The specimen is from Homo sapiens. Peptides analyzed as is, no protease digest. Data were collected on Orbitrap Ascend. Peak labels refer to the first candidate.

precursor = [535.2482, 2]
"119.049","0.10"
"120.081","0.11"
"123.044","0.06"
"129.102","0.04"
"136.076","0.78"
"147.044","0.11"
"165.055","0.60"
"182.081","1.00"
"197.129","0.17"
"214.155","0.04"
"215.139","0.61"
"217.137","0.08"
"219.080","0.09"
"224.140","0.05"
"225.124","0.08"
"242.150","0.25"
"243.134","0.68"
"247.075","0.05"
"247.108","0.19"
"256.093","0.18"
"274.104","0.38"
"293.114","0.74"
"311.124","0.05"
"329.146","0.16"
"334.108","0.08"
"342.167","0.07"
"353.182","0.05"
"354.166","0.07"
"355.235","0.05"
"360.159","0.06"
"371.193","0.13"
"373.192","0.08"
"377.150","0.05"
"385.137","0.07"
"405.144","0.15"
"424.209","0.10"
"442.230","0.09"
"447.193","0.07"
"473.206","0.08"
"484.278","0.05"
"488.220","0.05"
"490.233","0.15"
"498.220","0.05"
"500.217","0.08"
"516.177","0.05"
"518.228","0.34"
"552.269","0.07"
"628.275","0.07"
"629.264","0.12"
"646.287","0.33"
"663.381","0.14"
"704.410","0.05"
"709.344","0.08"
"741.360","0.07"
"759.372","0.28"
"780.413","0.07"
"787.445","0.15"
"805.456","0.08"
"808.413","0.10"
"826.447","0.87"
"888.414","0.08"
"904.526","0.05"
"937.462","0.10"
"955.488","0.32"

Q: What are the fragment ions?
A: 182.081 -> y1, 311.124 -> y2, 424.209 -> y3, 552.269 -> y4, 274.104 -> b3, 405.144 -> b4, 518.228 -> b5, 646.287 -> b6, 759.372 -> b7, 888.414 -> b8, 293.114 -> y2-H2O, 256.093 -> b3-H2O, 500.217 -> b5-H2O, 628.275 -> b6-H2O, 629.264 -> b6-NH3, 741.360 -> b7-H2O, 377.150 -> a4, 490.233 -> a5, 214.155 -> internal LQ-CO, 215.139 -> internal LE-CO, 219.080 -> internal DM-CO, 225.124 -> internal LE-H2O, 242.150 -> internal LQ, 243.134 -> internal LE, 247.075 -> internal DM, 334.108 -> internal SDM, 353.182 -> internal QLE-H2O, 355.235 -> internal LQL, 360.159 -> internal DML, 371.193 -> internal QLE, 373.192 -> internal MLQ, 447.193 -> internal SDML, 484.278 -> internal LQLE, 488.220 -> internal DMLQ, 136.076 -> immonium Y

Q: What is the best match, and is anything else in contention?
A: ASDMLQLEY
Estimated confidence: 99%

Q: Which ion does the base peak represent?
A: It is y1 at m/z 182.081: the last residue (Y), charge 1+.

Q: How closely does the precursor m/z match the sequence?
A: Using the theoretical m/z of 535.2472, one obtains an error of +1.9 ppm.